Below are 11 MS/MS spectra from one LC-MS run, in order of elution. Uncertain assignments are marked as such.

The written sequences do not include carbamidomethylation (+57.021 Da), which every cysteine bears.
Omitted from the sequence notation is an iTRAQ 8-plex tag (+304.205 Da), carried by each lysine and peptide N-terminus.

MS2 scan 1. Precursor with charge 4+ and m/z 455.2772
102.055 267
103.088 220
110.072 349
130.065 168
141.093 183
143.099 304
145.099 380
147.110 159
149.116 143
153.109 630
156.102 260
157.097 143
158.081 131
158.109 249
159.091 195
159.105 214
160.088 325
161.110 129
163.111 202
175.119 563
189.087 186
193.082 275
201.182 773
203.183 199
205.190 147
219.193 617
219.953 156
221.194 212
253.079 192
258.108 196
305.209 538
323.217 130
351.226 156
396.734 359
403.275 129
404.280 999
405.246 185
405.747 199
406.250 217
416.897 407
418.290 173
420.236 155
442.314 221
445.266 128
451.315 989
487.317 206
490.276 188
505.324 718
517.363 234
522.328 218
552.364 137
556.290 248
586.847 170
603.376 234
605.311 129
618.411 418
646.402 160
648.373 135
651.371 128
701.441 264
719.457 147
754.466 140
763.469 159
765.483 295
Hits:
1. VIEECKK	0.95
Mods: only the fixed ones; Order not shown by the fragments: none
Annotated peaks: 102.055 = immonium E, 305.209 = intact tag, 404.280 = b1, 442.314 = y2^2, 451.315 = y1, 517.363 = b2, 522.328 = y3^2, 586.847 = y4^2, 618.411 = a3, 646.402 = b3, 651.371 = y5^2

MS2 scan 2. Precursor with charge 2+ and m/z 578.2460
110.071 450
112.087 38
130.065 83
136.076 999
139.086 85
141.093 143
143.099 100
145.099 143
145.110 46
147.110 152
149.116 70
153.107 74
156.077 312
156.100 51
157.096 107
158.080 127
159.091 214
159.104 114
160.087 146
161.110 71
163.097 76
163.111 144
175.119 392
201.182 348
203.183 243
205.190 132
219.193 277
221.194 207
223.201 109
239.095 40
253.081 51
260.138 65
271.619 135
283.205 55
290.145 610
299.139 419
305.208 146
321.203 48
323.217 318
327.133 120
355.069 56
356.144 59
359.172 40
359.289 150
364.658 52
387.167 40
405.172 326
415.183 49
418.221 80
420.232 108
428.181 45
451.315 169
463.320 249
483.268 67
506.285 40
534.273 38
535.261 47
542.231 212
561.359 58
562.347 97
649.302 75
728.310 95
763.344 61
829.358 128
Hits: not identified

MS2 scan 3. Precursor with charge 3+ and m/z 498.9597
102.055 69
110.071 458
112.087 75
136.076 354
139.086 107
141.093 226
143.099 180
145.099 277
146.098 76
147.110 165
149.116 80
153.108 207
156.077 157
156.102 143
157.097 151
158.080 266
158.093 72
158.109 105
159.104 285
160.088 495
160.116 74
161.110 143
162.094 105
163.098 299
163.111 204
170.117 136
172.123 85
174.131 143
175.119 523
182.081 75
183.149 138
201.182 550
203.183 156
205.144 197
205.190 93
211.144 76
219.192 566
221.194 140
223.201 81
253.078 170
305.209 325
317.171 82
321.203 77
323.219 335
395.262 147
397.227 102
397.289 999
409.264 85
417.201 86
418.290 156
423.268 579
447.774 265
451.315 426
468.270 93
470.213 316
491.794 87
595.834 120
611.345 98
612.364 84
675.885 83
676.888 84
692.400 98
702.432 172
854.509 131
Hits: no reliable match

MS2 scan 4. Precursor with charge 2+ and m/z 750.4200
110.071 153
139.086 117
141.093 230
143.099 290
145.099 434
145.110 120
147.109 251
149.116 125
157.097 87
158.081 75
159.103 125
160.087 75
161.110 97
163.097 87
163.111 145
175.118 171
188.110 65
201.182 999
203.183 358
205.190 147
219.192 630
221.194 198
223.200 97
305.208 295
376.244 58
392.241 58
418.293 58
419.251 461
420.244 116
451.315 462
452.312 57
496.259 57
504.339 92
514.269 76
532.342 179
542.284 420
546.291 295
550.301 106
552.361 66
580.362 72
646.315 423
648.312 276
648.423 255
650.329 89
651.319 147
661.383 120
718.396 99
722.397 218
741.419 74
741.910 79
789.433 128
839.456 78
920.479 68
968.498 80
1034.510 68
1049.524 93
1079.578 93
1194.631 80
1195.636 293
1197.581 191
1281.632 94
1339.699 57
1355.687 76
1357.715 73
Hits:
1. NIEGAMEK	0.90
Mods: only the fixed ones; Order not shown by the fragments: none
Annotated peaks: 419.251 = b1, 451.315 = y1, 504.339 = a2, 532.342 = b2, 580.362 = y2, 661.383 = b3, 718.396 = b4, 741.419 = parent-H2O^2, 741.910 = parent-NH3^2, 789.433 = b5, 839.456 = y5, 920.479 = b6, 968.498 = y6, 1049.524 = b7

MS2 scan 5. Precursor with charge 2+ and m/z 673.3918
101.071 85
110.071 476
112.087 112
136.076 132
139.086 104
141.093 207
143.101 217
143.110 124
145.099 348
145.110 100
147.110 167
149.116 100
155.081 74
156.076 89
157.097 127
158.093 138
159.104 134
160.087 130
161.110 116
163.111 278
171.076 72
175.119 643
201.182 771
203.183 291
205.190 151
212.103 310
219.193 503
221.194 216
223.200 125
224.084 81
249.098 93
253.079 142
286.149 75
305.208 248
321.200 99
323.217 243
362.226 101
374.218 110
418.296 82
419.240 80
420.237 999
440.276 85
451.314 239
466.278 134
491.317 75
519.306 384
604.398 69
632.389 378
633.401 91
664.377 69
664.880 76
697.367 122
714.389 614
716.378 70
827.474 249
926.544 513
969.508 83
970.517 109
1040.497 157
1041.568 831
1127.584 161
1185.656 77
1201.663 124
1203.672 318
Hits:
1. DVLPSVQQR	0.65
Annotated peaks: 101.071 = immonium Q, 112.087 = immonium R-NH3, 158.093 = y1-NH3, 175.119 = y1, 286.149 = y2-NH3, 420.237 = b1, 491.317 = a2, 519.306 = b2, 604.398 = a3, 632.389 = b3, 664.377 = parent-H2O^2, 664.880 = parent-NH3^2, 697.367 = y6-NH3, 714.389 = y6, 827.474 = y7, 926.544 = y8

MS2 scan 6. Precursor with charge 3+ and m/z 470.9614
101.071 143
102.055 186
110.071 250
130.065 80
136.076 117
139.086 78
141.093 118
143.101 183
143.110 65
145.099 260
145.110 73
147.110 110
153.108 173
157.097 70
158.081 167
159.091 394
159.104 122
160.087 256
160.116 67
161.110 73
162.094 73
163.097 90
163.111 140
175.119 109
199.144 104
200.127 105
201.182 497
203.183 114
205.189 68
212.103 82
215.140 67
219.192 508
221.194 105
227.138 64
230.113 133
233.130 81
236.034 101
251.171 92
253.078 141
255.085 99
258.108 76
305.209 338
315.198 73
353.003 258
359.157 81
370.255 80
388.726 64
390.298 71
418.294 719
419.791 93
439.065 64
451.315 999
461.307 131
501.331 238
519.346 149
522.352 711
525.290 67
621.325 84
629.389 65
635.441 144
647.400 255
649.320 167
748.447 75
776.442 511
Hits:
1. ITQELAK	0.95
Mods: only the fixed ones; Order not shown by the fragments: none
Annotated peaks: 101.071 = immonium Q, 102.055 = immonium E, 305.209 = intact tag, 359.157 = internal TQE, 390.298 = a1, 418.294 = b1, 451.315 = y1, 501.331 = b2-H2O, 519.346 = b2, 522.352 = y2, 629.389 = b3-H2O, 635.441 = y3, 647.400 = b3, 748.447 = a4, 776.442 = b4

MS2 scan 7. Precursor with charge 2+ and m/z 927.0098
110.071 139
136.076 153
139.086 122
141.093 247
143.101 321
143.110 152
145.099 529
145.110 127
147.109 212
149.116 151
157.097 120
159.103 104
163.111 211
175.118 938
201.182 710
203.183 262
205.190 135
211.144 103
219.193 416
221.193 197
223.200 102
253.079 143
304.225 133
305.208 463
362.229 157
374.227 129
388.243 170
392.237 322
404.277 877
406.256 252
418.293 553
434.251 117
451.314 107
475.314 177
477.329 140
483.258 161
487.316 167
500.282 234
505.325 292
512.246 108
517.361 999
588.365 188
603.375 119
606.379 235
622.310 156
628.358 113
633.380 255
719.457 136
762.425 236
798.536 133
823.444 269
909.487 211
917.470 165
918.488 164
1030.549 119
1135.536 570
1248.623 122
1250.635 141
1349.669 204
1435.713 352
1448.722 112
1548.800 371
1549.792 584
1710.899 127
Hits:
1. LGQGYISTTQPLDR	0.90
Mods: only the fixed ones; Order not shown by the fragments: G4-Y5, S7-Q10, P11-D13
Annotated peaks: 136.076 = immonium Y, 175.118 = y1, 418.293 = b1, 475.314 = b2, 483.258 = y4-NH3, 500.282 = y4, 603.375 = b3, 917.470 = y8, 918.488 = parent-NH3^2, 1030.549 = y9, 1250.635 = y11, 1435.713 = y13

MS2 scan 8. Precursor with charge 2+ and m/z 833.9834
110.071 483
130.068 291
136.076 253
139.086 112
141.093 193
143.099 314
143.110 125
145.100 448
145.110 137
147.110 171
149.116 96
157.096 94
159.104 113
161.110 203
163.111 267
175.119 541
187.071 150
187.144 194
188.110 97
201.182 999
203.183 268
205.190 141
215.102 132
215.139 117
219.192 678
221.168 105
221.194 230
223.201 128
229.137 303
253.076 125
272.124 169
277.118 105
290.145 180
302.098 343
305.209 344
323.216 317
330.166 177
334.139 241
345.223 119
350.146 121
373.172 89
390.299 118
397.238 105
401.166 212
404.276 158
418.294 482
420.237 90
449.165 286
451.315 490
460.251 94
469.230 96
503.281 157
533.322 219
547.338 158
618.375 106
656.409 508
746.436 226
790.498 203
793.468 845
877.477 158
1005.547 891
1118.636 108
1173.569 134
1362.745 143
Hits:
1. IEAQMPLEK	0.80
Annotated peaks: 390.299 = a1, 418.294 = b1, 451.315 = y1, 547.338 = b2, 618.375 = b3, 746.436 = b4, 790.498 = y4, 877.477 = b5

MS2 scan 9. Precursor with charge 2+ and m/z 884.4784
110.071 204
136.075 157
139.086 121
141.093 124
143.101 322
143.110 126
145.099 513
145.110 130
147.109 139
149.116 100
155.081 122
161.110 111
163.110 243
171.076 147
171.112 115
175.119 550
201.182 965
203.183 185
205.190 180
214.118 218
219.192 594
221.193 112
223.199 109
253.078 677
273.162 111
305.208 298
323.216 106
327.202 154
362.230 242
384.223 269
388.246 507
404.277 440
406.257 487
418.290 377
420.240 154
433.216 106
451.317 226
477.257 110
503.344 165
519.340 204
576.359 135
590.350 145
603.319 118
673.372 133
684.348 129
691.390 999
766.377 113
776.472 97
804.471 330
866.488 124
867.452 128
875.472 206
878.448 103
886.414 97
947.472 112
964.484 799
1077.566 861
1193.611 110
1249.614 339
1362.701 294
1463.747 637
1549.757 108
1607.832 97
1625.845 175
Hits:
1. TLGDIPTYGLSGNR	0.98
Mods: only the fixed ones; Order not shown by the fragments: P6-T7, G9-L10, S11-N13
Annotated peaks: 136.075 = immonium Y, 175.119 = y1, 406.257 = b1, 433.216 = y4, 519.340 = b2, 576.359 = b3, 603.319 = y6, 673.372 = b4-H2O, 691.390 = b4, 766.377 = y7, 804.471 = b5, 875.472 = parent-H2O^2, 947.472 = y9-NH3, 964.484 = y9, 1077.566 = y10, 1249.614 = y12, 1362.701 = y13

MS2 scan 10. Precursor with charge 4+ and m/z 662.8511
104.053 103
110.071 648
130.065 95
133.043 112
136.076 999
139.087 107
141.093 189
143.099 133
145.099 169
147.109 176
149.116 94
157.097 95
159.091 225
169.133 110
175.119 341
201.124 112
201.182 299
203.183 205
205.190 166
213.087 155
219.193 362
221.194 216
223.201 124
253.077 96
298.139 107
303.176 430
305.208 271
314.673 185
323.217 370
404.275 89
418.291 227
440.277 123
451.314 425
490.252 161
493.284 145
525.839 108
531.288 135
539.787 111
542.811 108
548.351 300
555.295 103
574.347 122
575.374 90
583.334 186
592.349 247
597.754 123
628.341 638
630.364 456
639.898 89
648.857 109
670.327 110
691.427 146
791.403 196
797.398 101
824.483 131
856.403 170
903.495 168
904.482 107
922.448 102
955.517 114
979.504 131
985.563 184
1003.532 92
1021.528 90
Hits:
1. AKEIVESACPVWDATHAR	0.55
Annotated peaks: 110.071 = immonium H, 133.043 = immonium C(cam), 159.091 = immonium W, 175.119 = y1, 525.839 = b4^2, 555.295 = y5, 575.374 = b5^2, 639.898 = b6^2, 670.327 = y6, 856.403 = y7

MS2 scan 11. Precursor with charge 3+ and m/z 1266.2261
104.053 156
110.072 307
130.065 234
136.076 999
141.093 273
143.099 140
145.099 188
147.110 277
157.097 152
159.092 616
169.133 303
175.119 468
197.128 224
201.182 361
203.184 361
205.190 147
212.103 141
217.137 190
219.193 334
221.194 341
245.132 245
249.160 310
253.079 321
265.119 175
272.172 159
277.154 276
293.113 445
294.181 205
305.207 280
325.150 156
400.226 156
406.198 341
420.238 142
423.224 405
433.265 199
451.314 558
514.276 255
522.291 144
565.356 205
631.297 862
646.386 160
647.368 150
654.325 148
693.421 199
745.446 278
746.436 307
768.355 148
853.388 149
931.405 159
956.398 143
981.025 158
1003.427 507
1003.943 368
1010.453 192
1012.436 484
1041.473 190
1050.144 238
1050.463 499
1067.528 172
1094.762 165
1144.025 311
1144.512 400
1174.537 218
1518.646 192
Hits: no reliable match

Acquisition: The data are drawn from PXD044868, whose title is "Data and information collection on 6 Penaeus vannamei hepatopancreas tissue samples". Origin (species): Penaeus vannamei. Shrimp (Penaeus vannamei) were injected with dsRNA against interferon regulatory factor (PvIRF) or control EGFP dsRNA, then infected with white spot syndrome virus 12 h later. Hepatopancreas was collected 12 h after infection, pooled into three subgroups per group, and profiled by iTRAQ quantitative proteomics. Sample conditions: material: hepatopancreas; treatment: white spot syndrome virus infection; time: 12 h post infection. Cleaved with trypsin. These spectra were measured on Q Exactive HF.